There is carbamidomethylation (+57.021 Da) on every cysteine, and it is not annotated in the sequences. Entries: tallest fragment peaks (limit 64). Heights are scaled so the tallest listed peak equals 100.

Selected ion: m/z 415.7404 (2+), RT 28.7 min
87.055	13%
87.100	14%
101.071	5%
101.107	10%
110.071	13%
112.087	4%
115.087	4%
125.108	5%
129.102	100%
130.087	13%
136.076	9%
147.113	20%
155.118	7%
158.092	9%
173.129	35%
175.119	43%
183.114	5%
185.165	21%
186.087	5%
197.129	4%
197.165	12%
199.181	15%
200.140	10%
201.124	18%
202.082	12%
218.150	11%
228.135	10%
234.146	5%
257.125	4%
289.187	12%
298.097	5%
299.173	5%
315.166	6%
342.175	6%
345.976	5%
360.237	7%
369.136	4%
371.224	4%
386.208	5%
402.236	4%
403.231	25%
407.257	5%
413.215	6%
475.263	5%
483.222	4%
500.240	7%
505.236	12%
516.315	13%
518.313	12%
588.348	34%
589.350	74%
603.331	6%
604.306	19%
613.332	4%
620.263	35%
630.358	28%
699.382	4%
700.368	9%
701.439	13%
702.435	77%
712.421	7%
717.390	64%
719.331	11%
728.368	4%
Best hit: LSNINAAK
Reliability: 0.99
Elemental formula: C35H63N11O12
Calculated mass: 829.4658 Da
Precursor mass error: +0.6 ppm
Matched intensity: 44%
Organism: Bombyx mori
Marked peaks:
imm N	87.055
imm K	101.107
y1-H2O	129.102
y1-NH3	130.087
y1	147.113
a2	173.129
b2-H2O	183.114
y2-H2O	200.140
b2	201.124
y2	218.150
internal-NAA	257.125
y3	289.187
internal-INA	299.173
b3	315.166
internal-NIN	342.175
y4-NH3	386.208
y4	403.231
internal-NINA	413.215
y5	516.315
b6	613.332
y6	630.358
y7-H2O	699.382
y7-NH3	700.368
y7	717.390

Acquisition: Sampled organism(s): Bombyx mori. Digested with trypsin. Precursors were fragmented using HCD; instrument: Orbitrap Exploris 480.